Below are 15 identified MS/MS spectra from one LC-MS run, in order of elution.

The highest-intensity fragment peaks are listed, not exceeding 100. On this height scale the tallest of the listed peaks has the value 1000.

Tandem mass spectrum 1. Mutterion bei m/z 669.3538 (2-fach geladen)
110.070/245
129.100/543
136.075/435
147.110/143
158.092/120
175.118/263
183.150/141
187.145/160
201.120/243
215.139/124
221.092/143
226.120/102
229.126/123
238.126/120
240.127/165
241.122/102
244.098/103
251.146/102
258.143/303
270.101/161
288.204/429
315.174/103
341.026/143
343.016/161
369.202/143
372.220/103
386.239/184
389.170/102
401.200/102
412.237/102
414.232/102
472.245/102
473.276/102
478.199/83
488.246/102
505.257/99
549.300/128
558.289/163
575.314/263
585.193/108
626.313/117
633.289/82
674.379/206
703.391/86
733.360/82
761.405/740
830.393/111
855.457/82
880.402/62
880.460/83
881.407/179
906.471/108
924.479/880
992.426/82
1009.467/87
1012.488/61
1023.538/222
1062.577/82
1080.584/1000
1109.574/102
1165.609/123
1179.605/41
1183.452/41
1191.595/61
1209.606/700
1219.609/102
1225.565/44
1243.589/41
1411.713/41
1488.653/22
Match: KEGVYSVGTELR
Reliability: very strong
Explained intensity: 44%
Protein match: Complement component 4 binding protein alpha (C4BPA, G1T7A2)
Identified fragments: [(175.12, "y1+"), (288.20, "y2+"), (575.31, "y5+"), (674.38, "y6+"), (761.41, "y7+"), (924.48, "y8+"), (1023.54, "y9+"), (1209.61, "y11+"), (258.14, "b2+"), (414.23, "b4+"), (158.09, "y1-NH3+"), (558.29, "y5-NH3+"), (906.47, "y8-H2O+"), (1191.60, "y11-H2O+"), (241.12, "b2-NH3+"), (386.24, "a4+"), (401.20, "internal GTEL"), (136.08, "imm Y")]

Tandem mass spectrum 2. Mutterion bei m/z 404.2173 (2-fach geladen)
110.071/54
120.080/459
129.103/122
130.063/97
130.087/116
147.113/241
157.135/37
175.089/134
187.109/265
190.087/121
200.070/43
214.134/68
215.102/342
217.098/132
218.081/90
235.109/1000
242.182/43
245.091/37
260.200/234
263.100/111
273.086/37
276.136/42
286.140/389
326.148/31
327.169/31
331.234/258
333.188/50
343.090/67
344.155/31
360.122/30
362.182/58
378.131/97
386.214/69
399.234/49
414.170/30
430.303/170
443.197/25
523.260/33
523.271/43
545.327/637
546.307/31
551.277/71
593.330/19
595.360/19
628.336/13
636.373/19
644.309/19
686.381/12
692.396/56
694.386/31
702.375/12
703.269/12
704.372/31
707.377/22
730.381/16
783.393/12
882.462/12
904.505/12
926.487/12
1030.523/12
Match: DFDVALK
Reliability: very strong
Explained intensity: 72%
Protein match: Stress-induced-phosphoprotein 1 (STIP1, A0A5F9C7Q4)
Identified fragments: [(147.11, "y1+"), (260.20, "y2+"), (331.23, "y3+"), (430.30, "y4+"), (545.33, "y5+"), (692.40, "y6+"), (263.10, "b2+"), (378.13, "b3+"), (129.10, "y1-H2O+"), (130.09, "y1-NH3+"), (245.09, "b2-H2O+"), (360.12, "b3-H2O+"), (235.11, "a2+"), (187.11, "internal DV-CO"), (215.10, "internal DV"), (286.14, "internal DVA"), (120.08, "imm F")]

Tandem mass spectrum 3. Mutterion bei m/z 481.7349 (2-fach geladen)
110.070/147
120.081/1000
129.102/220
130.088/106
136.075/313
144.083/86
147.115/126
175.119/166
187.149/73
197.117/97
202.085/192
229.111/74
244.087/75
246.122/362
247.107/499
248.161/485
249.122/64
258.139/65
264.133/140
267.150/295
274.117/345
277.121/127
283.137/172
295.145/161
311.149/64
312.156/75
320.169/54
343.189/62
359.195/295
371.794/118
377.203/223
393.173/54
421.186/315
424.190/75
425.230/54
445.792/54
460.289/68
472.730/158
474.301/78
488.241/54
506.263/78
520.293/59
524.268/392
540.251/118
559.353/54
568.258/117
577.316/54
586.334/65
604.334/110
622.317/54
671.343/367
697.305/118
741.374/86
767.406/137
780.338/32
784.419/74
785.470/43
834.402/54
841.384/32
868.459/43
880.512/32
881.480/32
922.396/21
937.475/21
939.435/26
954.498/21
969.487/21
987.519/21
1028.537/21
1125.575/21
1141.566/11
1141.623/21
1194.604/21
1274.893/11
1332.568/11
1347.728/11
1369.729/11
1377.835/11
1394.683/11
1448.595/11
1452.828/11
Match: QYFFETK
Reliability: very strong
Explained intensity: 58%
Protein match: Beta-nerve growth factor (NGF, A0A384V8Y9)
Identified fragments: [(147.12, "y1+"), (248.16, "y2+"), (377.20, "y3+"), (524.27, "y4+"), (671.34, "y5+"), (834.40, "y6+"), (129.10, "y1-H2O+"), (130.09, "y1-NH3+"), (359.20, "y3-H2O+"), (506.26, "y4-H2O+"), (274.12, "b2-H2O+"), (421.19, "b3-H2O+"), (568.26, "b4-H2O+"), (697.31, "b5-H2O+"), (264.13, "a2+"), (472.73, "p-H2O++"), (249.12, "internal FE-CO"), (267.15, "internal FF-CO"), (277.12, "internal FE"), (295.15, "internal FF"), (424.19, "internal FFE"), (120.08, "imm F"), (136.08, "imm Y")]

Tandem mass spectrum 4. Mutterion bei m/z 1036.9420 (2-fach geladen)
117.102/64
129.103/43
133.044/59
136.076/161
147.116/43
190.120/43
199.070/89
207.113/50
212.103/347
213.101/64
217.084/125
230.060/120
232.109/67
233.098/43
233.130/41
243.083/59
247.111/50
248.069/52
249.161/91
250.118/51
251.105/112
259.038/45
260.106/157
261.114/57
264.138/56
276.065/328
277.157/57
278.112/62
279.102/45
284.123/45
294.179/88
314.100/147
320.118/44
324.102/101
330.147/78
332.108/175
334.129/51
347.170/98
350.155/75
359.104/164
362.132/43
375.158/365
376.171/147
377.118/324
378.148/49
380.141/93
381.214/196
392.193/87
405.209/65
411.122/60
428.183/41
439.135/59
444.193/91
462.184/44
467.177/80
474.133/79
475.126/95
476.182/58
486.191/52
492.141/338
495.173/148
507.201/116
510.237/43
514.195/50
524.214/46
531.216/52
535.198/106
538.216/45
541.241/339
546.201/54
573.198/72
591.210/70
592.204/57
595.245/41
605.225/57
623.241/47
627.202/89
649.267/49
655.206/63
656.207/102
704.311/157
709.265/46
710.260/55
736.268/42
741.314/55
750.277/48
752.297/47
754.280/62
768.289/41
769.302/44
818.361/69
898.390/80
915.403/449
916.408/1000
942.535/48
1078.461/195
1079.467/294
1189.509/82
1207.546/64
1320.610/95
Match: VC[+57.0215]DTDYIQYPNYC[+57.0215]SFK
Reliability: very strong
Explained intensity: 34%
Protein match: Acrosin-binding protein (ACRBP, G1SKA8)
Identified fragments: [(294.18, "y2+"), (381.21, "y3+"), (541.24, "y4+"), (704.31, "y5+"), (818.36, "y6+"), (915.40, "y7+"), (1078.46, "y8+"), (260.11, "b2+"), (476.18, "b4+"), (591.21, "b5+"), (754.28, "b6+"), (129.10, "y1-H2O+"), (277.16, "y2-NH3+"), (524.21, "y4-NH3+"), (898.39, "y7-NH3+"), (531.22, "y8-NH3++"), (1189.51, "y9-NH3+"), (595.25, "y9-NH3++"), (573.20, "b5-H2O+"), (736.27, "b6-H2O+"), (232.11, "a2+"), (314.10, "internal DTD-H2O"), (332.11, "internal DTD"), (492.14, "internal C[+57.0215]DTD"), (495.17, "internal DTDY"), (535.20, "internal PNYC[+57.0215]"), (769.30, "internal PNYC[+57.0215]SF"), (133.04, "imm C(cam)"), (136.08, "imm Y")]

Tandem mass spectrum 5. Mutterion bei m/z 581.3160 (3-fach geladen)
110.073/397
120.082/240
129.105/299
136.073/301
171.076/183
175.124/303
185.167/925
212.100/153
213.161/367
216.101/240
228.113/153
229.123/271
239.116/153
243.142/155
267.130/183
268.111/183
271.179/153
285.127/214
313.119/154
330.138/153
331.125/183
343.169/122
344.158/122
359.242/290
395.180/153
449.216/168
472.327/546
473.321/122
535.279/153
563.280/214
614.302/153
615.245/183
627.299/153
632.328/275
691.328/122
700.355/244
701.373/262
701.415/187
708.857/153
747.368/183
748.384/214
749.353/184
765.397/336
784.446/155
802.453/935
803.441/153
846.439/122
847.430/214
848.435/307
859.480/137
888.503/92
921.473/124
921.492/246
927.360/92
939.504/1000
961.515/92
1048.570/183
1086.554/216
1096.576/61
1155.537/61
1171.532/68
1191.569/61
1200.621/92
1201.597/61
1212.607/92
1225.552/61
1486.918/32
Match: LVIDTNFHTNDIAIR
Reliability: very strong
Explained intensity: 50%
Protein match: Cilia and flagella associated protein 61 (CFAP61, G1T9L3)
Identified fragments: [(359.24, "y3+"), (472.33, "y4+"), (802.45, "y7+"), (939.50, "y8+"), (1086.55, "y9+"), (1200.62, "y10+"), (708.86, "y12++"), (765.40, "y13++"), (213.16, "b2+"), (803.44, "b7+"), (271.18, "y2-NH3+"), (784.45, "y7-H2O+"), (921.49, "y8-H2O+"), (535.28, "y9-NH3++"), (627.30, "b11-NH3++"), (185.17, "a2+"), (216.10, "internal TN"), (239.12, "internal HT"), (313.12, "internal DTN-H2O"), (331.13, "internal DTN"), (110.07, "imm H"), (120.08, "imm F")]

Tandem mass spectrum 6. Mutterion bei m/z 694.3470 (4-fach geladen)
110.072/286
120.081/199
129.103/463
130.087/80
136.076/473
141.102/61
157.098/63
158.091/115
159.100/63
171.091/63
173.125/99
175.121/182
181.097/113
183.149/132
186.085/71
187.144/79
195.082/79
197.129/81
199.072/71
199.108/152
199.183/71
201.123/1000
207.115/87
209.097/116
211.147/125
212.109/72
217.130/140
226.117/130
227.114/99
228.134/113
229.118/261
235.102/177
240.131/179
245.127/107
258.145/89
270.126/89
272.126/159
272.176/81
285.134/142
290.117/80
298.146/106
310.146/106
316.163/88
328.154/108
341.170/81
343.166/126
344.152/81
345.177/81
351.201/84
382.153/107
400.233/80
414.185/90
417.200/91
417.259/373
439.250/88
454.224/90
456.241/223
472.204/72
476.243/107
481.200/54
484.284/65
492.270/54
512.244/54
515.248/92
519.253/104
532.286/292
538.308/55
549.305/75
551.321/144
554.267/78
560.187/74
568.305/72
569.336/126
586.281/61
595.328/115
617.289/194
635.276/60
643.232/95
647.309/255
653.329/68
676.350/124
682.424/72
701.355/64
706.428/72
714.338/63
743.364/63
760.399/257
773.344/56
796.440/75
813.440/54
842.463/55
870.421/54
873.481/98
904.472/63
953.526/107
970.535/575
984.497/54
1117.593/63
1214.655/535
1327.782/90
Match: DINAYNGDEPTEKLPFPIIDDKNR
Reliability: very strong
Explained intensity: 39%
Protein match: Peroxiredoxin-6 (PRDX6, A0A5F9DUR5)
Identified fragments: [(175.12, "y1+"), (417.26, "y3+"), (532.29, "y4+"), (647.31, "y5+"), (760.40, "y6+"), (873.48, "y7+"), (970.54, "y8+"), (1117.59, "y9+"), (1214.66, "y10+"), (676.35, "y17+++"), (229.12, "b2+"), (343.17, "b3+"), (158.09, "y1-NH3+"), (400.23, "y3-NH3+"), (743.36, "y6-NH3+"), (201.12, "a2+"), (328.15, "internal EPT"), (120.08, "imm F"), (136.08, "imm Y")]

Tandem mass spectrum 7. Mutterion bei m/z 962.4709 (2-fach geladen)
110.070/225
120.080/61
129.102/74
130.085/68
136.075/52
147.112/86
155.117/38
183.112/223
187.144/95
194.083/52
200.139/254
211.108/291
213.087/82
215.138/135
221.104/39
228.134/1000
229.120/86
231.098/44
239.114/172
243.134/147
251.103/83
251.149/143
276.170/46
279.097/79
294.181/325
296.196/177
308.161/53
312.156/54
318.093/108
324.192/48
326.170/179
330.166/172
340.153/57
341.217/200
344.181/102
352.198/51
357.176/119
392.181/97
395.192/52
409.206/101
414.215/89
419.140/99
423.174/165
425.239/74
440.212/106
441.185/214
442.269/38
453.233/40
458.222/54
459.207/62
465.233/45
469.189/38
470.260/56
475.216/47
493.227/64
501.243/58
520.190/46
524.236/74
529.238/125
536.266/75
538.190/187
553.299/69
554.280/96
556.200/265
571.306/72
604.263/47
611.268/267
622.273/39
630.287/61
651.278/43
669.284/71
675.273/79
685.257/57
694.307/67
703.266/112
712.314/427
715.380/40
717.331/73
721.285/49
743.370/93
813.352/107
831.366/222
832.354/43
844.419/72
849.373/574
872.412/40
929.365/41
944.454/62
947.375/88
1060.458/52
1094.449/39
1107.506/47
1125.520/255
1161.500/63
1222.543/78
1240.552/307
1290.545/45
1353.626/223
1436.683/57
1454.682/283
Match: LNLETIDYLHTSDDFK
Reliability: very strong
Explained intensity: 72%
Protein match: Galectin (LGALS1, G1TPZ1)
Identified fragments: [(147.11, "y1+"), (294.18, "y2+"), (409.21, "y3+"), (524.24, "y4+"), (611.27, "y5+"), (712.31, "y6+"), (849.37, "y7+"), (1125.52, "y9+"), (1240.55, "y10+"), (1353.63, "y11+"), (1454.68, "y12+"), (228.13, "b2+"), (341.22, "b3+"), (470.26, "b4+"), (571.31, "b5+"), (129.10, "y1-H2O+"), (130.09, "y1-NH3+"), (276.17, "y2-H2O+"), (392.18, "y3-NH3+"), (694.31, "y6-H2O+"), (831.37, "y7-H2O+"), (832.35, "y7-NH3+"), (1107.51, "y9-H2O+"), (1222.54, "y10-H2O+"), (1436.68, "y12-H2O+"), (211.11, "b2-NH3+"), (324.19, "b3-NH3+"), (453.23, "b4-NH3+"), (553.30, "b5-H2O+"), (554.28, "b5-NH3+"), (200.14, "a2+"), (442.27, "a4+"), (187.14, "internal TI-CO"), (213.09, "internal ET-H2O"), (215.14, "internal TI"), (221.10, "internal HT-H2O"), (229.12, "internal ID"), (231.10, "internal ET"), (239.11, "internal HT"), (243.13, "internal LE"), (251.10, "internal DY-CO"), (251.15, "internal LH"), (279.10, "internal DY"), (312.16, "internal TID-H2O"), (318.09, "internal SDD"), (326.17, "internal LET-H2O"), (330.17, "internal TID"), (344.18, "internal LET"), (352.20, "internal LHT"), (357.18, "internal NLE"), (414.22, "internal YLH"), (419.14, "internal TSDD"), (458.22, "internal NLET"), (459.21, "internal ETID"), (493.23, "internal TIDY"), (529.24, "internal DYLH"), (110.07, "imm H"), (120.08, "imm F"), (136.08, "imm Y")]

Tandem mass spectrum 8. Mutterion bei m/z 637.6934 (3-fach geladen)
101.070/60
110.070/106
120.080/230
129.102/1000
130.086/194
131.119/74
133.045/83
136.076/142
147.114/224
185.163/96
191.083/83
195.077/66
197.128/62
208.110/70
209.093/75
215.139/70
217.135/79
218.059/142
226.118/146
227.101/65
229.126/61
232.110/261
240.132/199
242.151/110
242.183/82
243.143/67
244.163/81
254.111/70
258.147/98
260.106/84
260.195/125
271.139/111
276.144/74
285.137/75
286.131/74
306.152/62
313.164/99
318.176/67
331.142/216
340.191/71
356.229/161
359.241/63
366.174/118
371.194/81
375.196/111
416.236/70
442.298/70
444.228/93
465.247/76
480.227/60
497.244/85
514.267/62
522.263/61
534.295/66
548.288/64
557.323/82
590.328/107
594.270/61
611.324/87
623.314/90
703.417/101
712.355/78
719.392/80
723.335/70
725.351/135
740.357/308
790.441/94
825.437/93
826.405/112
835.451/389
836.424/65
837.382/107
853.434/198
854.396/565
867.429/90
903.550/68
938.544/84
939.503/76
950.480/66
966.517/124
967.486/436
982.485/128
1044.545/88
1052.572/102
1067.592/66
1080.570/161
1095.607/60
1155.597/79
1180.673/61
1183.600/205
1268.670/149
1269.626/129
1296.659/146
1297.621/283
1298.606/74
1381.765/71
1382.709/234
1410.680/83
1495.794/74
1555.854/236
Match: IKNPERVEEIIC[+57.0215]GLIK
Reliability: strong
Explained intensity: 21%
Identified fragments: [(147.11, "y1+"), (260.20, "y2+"), (590.33, "y5+"), (703.42, "y6+"), (1555.85, "y13+"), (835.45, "y14++"), (242.18, "b2+"), (356.23, "b3+"), (548.29, "b9++"), (129.10, "y1-H2O+"), (130.09, "y1-NH3+")]

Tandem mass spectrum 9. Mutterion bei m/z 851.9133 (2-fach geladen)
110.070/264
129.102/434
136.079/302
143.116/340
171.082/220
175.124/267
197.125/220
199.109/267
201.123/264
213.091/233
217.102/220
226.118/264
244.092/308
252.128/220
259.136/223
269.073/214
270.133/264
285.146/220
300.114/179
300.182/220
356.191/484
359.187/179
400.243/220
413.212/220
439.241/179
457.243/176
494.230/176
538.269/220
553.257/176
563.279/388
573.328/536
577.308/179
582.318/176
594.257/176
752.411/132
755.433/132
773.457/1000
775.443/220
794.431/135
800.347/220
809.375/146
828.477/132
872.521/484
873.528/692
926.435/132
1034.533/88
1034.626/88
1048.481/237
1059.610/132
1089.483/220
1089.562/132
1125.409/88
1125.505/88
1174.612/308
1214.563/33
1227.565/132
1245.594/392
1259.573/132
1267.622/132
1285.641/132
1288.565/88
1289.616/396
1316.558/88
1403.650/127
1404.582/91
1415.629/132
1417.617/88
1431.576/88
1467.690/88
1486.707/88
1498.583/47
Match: VTSVAGVYFTDSSVDR
Reliability: strong
Explained intensity: 10%
Protein match: TRPM8 channel-associated factor 3 (LOC100358868, G1SF28)
Identified fragments: [(563.28, "y5+"), (926.44, "y8+"), (1089.48, "y9+"), (1245.59, "y11+"), (201.12, "b2+"), (1227.57, "b12+")]

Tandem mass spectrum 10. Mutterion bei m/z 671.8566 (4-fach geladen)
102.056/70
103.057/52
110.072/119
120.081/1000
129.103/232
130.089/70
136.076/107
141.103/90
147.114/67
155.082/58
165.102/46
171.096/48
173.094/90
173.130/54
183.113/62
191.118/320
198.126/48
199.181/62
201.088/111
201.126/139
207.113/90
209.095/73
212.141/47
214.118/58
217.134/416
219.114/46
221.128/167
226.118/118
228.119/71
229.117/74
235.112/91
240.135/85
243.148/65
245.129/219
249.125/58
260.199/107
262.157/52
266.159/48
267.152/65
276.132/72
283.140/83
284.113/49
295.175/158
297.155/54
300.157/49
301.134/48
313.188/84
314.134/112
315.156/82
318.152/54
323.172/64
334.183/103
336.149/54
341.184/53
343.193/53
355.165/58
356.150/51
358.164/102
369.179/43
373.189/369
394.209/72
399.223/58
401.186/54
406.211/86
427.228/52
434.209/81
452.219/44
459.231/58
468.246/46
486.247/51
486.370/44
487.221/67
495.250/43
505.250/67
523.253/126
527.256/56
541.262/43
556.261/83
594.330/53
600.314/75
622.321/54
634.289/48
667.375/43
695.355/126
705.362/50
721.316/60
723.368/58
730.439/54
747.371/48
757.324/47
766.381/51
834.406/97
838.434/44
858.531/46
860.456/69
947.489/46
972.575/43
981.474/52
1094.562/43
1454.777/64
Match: AFPFQPGSVAEVTFSFNKEDLLIK
Reliability: strong
Explained intensity: 33%
Protein match: Galectin (LGALS1, G1TPZ1)
Identified fragments: [(147.11, "y1+"), (260.20, "y2+"), (486.37, "y4+"), (730.44, "y6+"), (858.53, "y7+"), (972.58, "y8+"), (1454.78, "y12+"), (219.11, "b2+"), (129.10, "y1-H2O+"), (130.09, "y1-NH3+"), (191.12, "a2+"), (283.14, "internal QPG"), (300.16, "internal VAE"), (341.18, "internal PGSV"), (358.16, "internal EDL"), (373.19, "internal PFQ"), (399.22, "internal VAEV"), (487.22, "internal NKED"), (541.26, "internal PGSVAE"), (102.06, "imm E"), (120.08, "imm F")]

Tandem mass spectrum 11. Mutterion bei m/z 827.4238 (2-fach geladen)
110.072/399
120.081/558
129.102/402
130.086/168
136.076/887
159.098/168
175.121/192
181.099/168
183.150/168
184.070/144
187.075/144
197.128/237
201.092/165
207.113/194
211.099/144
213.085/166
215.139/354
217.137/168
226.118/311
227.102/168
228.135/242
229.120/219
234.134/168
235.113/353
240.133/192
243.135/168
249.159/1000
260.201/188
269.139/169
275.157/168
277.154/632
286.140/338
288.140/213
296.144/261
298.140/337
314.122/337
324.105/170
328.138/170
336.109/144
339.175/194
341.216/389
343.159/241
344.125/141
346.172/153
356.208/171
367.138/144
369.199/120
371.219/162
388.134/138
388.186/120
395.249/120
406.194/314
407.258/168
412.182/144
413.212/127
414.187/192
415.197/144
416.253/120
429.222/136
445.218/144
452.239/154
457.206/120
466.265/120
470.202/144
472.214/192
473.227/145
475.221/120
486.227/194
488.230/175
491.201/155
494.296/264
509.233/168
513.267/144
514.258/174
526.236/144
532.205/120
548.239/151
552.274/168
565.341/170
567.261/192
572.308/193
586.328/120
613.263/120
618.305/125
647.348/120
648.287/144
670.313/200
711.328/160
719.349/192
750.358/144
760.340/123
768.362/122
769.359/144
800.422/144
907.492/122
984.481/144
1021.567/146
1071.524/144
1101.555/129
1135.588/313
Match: YLELNNNDIASFLK
Reliability: very strong
Explained intensity: 28%
Protein match: Dynein axonemal heavy chain 1 (DNAH1, G1SU35)
Identified fragments: [(260.20, "y2+"), (407.26, "y3+"), (494.30, "y4+"), (565.34, "y5+"), (907.49, "y8+"), (1135.59, "y10+"), (277.15, "b2+"), (406.19, "b3+"), (129.10, "y1-H2O+"), (130.09, "y1-NH3+"), (388.19, "b3-H2O+"), (1071.52, "b9-H2O+"), (249.16, "a2+"), (343.16, "internal NDI"), (457.21, "internal NNDI"), (120.08, "imm F"), (136.08, "imm Y")]

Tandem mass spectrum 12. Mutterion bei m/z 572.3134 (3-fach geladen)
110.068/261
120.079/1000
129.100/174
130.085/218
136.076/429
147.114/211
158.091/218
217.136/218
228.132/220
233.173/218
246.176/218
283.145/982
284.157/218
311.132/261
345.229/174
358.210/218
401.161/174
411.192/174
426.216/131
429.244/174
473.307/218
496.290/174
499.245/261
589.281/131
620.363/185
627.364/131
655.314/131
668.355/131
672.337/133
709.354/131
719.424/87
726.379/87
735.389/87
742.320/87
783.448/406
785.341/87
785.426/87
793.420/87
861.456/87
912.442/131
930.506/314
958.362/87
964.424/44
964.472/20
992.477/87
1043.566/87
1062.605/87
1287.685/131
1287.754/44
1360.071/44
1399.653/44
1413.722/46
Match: NANKPFLFYFNIVK
Reliability: strong
Explained intensity: 45%
Protein match: Choline transporter-like protein (SLC44A2, G1T9Q5)
Identified fragments: [(147.11, "y1+"), (246.18, "y2+"), (473.31, "y4+"), (783.45, "y6+"), (930.51, "y7+"), (672.34, "b6+"), (785.43, "b7+"), (735.39, "b12++"), (130.09, "y1-NH3+"), (411.19, "b4-NH3+"), (655.31, "b6-NH3+"), (726.38, "b12-H2O++"), (158.09, "a2+"), (228.13, "internal NI"), (358.21, "internal PFL"), (120.08, "imm F"), (136.08, "imm Y")]

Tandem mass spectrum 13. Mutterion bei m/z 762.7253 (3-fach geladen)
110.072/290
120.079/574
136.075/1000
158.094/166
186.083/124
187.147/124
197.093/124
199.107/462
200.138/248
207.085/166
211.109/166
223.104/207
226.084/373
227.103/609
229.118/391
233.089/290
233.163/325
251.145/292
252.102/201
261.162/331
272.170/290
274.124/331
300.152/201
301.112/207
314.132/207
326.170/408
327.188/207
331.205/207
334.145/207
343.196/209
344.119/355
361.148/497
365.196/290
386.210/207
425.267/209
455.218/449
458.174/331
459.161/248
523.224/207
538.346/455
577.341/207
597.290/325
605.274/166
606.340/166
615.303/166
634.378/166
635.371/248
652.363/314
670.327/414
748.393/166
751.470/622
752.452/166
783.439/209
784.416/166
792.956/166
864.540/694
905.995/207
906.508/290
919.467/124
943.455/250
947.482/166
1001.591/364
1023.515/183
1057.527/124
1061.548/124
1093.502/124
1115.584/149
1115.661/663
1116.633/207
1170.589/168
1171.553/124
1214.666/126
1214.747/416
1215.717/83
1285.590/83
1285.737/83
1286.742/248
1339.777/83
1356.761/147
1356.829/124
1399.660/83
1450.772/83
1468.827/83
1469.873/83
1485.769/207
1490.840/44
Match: [-17.0265]-QNYSPEVEAAVNHLVNLHLR
Reliability: very strong
Explained intensity: 37%
Identified fragments: [(425.27, "y3+"), (538.35, "y4+"), (751.47, "y6+"), (864.54, "y7+"), (1001.59, "y8+"), (1115.66, "y9+"), (1285.74, "y11+"), (1356.76, "y12+"), (792.96, "y14++"), (906.00, "y16++"), (226.08, "b2+"), (1285.59, "b12+"), (158.09, "y1-NH3+"), (261.16, "y4-NH3++"), (635.37, "y5-NH3+"), (1339.78, "y12-NH3+"), (1468.83, "y13-NH3+"), (458.17, "b4-H2O+"), (361.15, "a3+"), (326.17, "internal PEV"), (365.20, "internal NHL"), (597.29, "internal PEVEAA"), (110.07, "imm H"), (136.08, "imm Y")]

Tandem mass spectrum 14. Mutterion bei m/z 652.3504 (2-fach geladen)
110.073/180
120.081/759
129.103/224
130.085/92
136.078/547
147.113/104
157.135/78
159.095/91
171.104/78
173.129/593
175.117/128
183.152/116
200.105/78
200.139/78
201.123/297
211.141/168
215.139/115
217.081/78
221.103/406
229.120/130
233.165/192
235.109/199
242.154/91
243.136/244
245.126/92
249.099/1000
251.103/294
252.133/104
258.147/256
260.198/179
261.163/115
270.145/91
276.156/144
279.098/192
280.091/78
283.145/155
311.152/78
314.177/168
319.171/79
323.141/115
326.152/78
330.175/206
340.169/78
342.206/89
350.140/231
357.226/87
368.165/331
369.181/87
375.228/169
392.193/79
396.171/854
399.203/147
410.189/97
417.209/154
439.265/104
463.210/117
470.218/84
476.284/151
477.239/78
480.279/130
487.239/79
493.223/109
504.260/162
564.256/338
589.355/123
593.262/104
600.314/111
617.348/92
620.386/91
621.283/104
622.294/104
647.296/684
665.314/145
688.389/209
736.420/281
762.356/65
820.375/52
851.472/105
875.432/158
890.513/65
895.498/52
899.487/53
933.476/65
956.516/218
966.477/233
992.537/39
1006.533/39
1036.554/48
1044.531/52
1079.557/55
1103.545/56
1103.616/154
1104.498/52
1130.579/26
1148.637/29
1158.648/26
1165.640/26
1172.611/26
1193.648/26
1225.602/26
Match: SLFGYFLTDLK
Reliability: very strong
Explained intensity: 25%
Protein match: Fructose-2,6-bisphosphatase TIGAR (TIGAR, G1SGH3)
Identified fragments: [(147.11, "y1+"), (260.20, "y2+"), (375.23, "y3+"), (589.36, "y5+"), (736.42, "y6+"), (899.49, "y7+"), (956.52, "y8+"), (201.12, "b2+"), (129.10, "y1-H2O+"), (130.09, "y1-NH3+"), (600.31, "y10-NH3++"), (330.18, "b3-H2O+"), (173.13, "a2+"), (477.24, "internal FLTD"), (120.08, "imm F"), (136.08, "imm Y")]

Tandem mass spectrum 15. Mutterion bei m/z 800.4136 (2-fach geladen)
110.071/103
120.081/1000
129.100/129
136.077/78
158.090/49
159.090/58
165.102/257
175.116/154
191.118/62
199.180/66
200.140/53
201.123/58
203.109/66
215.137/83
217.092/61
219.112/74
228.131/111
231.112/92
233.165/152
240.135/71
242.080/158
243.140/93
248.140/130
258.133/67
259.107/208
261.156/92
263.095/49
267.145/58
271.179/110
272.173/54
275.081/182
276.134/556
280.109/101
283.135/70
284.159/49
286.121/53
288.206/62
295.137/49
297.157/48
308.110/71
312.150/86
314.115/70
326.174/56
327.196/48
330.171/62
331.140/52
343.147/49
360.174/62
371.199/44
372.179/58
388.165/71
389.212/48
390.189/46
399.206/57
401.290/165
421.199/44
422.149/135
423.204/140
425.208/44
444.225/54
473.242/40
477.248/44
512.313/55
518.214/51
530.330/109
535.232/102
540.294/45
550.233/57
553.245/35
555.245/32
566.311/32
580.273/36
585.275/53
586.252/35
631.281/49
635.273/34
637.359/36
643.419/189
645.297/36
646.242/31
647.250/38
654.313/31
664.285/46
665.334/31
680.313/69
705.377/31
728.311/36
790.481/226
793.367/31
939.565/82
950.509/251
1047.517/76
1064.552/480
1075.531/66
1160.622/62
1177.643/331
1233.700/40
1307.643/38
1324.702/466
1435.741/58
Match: FQFLNC[+57.0215]FLELLR
Reliability: strong
Explained intensity: 54%
Protein match: Dpy-19 like 2 (DPY19L2, G1SY44)
Identified fragments: [(175.12, "y1+"), (288.21, "y2+"), (401.29, "y3+"), (530.33, "y4+"), (643.42, "y5+"), (790.48, "y6+"), (950.51, "y7+"), (1064.55, "y8+"), (1177.64, "y9+"), (1324.70, "y10+"), (276.13, "b2+"), (423.20, "b3+"), (158.09, "y1-NH3+"), (271.18, "y2-NH3+"), (512.31, "y4-H2O+"), (1047.52, "y8-NH3+"), (1160.62, "y9-NH3+"), (1435.74, "y11-NH3+"), (259.11, "b2-NH3+"), (248.14, "a2+"), (275.08, "internal NC[+57.0215]"), (388.17, "internal LNC[+57.0215]"), (422.15, "internal NC[+57.0215]F"), (535.23, "internal FLNC[+57.0215]"), (550.23, "internal C[+57.0215]FLE"), (120.08, "imm F")]

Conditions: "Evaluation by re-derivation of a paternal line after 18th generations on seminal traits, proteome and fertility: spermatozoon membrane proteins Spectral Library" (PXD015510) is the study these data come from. The origin of the sample is Oryctolagus cuniculus cuniculus. Pooled sperm membrane protein extracts resolved by 1D SDS-PAGE, 5 gel slices in-gel trypsin digested; nanoLC C18 30-min gradient on TripleTOF 5600, data-dependent acquisition for SWATH spectral library. The sample: strain: paternal line R; material: spermatozoa. The sample was digested using trypsin. Spectra from TripleTOF 5600.